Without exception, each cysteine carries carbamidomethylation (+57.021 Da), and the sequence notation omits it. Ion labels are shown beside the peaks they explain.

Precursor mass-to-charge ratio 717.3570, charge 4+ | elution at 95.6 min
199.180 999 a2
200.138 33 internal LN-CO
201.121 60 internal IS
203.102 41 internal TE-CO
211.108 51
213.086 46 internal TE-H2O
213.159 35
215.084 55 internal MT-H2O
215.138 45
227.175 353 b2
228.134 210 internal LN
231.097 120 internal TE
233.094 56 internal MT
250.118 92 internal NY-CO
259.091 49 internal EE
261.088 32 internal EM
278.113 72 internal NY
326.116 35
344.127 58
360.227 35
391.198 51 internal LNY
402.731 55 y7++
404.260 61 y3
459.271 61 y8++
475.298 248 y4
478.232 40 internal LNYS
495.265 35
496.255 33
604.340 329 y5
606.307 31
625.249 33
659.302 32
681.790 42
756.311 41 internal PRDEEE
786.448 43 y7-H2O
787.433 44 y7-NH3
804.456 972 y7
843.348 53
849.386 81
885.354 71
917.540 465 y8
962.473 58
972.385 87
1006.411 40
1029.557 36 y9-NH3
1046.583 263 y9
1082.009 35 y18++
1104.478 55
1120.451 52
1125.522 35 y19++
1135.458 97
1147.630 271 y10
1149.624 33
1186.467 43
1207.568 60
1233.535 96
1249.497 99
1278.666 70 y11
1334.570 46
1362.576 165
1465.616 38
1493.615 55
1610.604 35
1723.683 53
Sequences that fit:
#1 LILNYSPRDEEEEMTEISLEATKR | 90%
PTMs: none
Precursor mass error: -2.7 ppm
Cleavages seen: 11 of 23
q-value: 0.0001

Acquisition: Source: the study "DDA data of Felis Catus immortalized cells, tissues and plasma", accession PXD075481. The sample was taken from Felis catus. The sample: material: brain tissue; health: healthy. Proteolytic enzyme: trypsin. Mass spectrometer Q Exactive HF, fragmentation HCD.